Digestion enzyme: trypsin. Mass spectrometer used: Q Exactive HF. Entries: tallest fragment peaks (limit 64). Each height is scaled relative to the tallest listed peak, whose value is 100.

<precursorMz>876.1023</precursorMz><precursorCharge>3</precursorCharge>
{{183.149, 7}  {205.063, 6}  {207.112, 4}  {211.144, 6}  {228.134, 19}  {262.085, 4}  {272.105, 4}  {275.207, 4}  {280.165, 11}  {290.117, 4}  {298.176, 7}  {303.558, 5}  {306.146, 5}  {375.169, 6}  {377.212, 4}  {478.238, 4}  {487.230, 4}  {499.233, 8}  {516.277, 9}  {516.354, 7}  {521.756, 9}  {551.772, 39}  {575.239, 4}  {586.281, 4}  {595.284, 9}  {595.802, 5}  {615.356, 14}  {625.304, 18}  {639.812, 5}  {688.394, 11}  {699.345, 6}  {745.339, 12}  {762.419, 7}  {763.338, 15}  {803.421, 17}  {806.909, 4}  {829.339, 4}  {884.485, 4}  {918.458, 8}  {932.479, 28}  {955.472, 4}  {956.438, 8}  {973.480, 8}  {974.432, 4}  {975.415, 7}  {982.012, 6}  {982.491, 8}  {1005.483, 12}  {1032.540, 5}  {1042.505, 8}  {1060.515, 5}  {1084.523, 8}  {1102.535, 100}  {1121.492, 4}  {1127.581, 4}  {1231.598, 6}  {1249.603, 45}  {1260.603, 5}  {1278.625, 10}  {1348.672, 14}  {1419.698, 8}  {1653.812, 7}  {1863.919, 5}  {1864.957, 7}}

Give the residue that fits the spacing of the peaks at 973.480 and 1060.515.
For a gap of 87.035, the match is serine (S), with residue mass 87.032.

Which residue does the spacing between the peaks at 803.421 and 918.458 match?
Observed 115.037, residue mass 115.027, matched to aspartate (D).

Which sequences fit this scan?
GLGM(+15.99)GMTVPISFAVFPSDDGDLQKK - fairly confident; or GLGMGM(+15.99)TVPISFAVFPSDDGDLQKK - doubtful
Same sequence; the site is what is uncertain.

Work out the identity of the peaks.
int. PI-CO at 183.149 | int. GM(+15.99) at 205.063 | int. PI at 211.144 | b3 at 228.134 | int. GM(+15.99)G at 262.085 | int. GMT-H2O at 272.105 | y2 at 275.207 | int. TVP-H2O at 280.165 | int. GMT at 290.117 | int. TVP at 298.176 | int. SFA at 306.146 | b4 at 375.169 | b6-CH4SO at 499.233 | int. PISFA at 516.277 | y4 at 516.354 | y10(2+) at 551.772 | y11(2+) at 625.304 | y6 at 688.394 | b8-CH4SO at 699.345 | b8-H2O at 745.339 | b8 at 763.338 | y7 at 803.421 | y8 at 918.458 | y17(2+) at 932.479 | b10-H2O at 955.472 | b10 at 973.480 | y18(2+) at 982.012 | y9 at 1005.483 | y19(2+) at 1032.540 | b11-H2O at 1042.505 | b11 at 1060.515 | y10-H2O at 1084.523 | y10 at 1102.535 | y11-H2O at 1231.598 | y11 at 1249.603 | b13-H2O at 1260.603 | b13 at 1278.625 | y12 at 1348.672 | y13 at 1419.698 | y15 at 1653.812 | y17 at 1863.919

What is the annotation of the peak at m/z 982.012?
The peak at m/z 982.012 is the ion y18(2+), which here means the last 18 residues (VPISFAVFPSDDGDLQKK), charge 2+.

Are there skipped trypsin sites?
1 in total, after K24.